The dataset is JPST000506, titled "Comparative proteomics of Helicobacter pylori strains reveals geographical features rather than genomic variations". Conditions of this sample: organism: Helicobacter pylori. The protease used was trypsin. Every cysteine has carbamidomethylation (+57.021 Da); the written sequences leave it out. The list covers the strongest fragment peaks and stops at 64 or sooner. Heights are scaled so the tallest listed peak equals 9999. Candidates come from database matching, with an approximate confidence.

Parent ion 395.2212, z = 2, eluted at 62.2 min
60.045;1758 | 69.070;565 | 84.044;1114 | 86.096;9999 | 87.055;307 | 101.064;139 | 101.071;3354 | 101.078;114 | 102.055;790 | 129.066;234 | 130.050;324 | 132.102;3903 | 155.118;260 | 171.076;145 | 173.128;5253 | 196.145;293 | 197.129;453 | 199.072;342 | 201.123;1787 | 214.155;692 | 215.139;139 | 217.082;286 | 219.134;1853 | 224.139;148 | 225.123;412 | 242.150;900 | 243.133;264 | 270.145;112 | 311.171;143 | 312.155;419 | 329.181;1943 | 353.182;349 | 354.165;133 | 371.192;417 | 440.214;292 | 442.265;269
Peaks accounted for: 60.045 is a1+ | 84.044 is immonium E-H2O | 86.096 is immonium L/I | 101.071 is immonium Q | 102.055 is immonium E | 132.102 is y1+ | 173.128 is a2+ | 199.072 is internal-ES-H2O | 201.123 is b2+ | 214.155 is internal-LQ-CO | 215.139 is internal-IE-CO | 217.082 is internal-ES | 219.134 is y2+ | 225.123 is internal-IE-H2O | 242.150 is internal-LQ | 243.133 is internal-IE | 311.171 is b3-H2O+ | 312.155 is b3-NH3+ | 329.181 is b3+ | 353.182 is internal-QIE-H2O | 371.192 is internal-QIE | 442.265 is b4+
Assignment: SLQIESI
ID confidence: 0.95
Also possible: n/a
Modifications: none; Calculated monoisotopic mass: 788.4280 Da; Cleavages seen: 5 of 6; Order taken from the database: S1-L2